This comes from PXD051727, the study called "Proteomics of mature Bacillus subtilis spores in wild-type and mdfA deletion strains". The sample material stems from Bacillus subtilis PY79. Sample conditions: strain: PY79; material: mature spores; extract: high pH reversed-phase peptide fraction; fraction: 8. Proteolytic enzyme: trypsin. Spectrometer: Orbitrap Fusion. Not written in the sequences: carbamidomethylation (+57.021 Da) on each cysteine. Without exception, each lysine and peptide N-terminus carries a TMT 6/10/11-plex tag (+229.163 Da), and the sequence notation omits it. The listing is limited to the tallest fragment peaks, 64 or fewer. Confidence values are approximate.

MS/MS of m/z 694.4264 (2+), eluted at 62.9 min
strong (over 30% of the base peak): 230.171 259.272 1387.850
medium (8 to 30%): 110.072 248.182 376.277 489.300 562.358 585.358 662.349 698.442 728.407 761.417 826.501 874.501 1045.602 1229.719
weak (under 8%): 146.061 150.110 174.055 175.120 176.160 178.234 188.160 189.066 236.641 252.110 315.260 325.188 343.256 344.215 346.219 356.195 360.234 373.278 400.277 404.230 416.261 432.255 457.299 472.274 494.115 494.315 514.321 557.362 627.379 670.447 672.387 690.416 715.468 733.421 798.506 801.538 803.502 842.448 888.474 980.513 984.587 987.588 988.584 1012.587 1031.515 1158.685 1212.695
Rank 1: IGGGALQWK (99%)
PTMs: only the fixed ones
Share of listed intensity explained: 42%
Bond coverage: 8 of 8
Protein's organism: Bacillus subtilis
Marked peaks:
  376.277 y1 +K
  562.358 y2 +W
  690.416 y3 +Q
  803.502 y4 +L
  988.584 y7 +GGA
  1045.602 y8 +G
  343.256 b1 +I
  400.277 b2 +G
  457.299 b3 +G
  514.321 b4 +G
  585.358 b5 +A
  698.442 b6 +L
  826.501 b7 +Q
  1012.587 b8 +W
  315.260 a1
  557.362 a5
  670.447 a6
  798.506 a7
  984.587 a8
  1387.850 prec
  230.171 intact tag